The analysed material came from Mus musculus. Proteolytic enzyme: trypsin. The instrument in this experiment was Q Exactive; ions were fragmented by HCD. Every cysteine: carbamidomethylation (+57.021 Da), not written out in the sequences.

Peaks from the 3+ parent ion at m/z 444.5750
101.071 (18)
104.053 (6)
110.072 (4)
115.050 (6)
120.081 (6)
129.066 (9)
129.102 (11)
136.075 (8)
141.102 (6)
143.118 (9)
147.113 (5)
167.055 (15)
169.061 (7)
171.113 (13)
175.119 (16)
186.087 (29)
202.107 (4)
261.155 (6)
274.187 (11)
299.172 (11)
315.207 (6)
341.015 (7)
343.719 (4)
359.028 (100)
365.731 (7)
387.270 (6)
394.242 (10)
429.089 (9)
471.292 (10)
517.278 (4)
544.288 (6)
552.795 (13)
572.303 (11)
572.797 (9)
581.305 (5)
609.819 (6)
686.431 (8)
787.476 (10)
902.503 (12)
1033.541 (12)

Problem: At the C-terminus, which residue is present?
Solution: The residue is arginine (R).

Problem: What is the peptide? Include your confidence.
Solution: LGQMDTK[GG]GLVR (confident, 99%)

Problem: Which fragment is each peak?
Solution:
mz,ion
101.071,Imm-Q
104.053,Imm-M
143.118,a2
171.113,b2
175.119,y1
274.187,y2
299.172,b3
343.719,y5(2+)
387.270,y3
394.242,y6(2+)
517.278,y8(2+)
572.303,y9-18(2+)
572.797,y9-17(2+)
581.305,y9(2+)
609.819,y10(2+)
686.431,y5
787.476,y6
902.503,y7
1033.541,y8

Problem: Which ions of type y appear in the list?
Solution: y1, y2, y3, y5, y6, y7, y8, y9 and y10.

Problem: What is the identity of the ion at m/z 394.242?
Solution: The signal at m/z 394.242 corresponds to y6(2+), namely the last 6 residues (TKGLVR), charge 2+.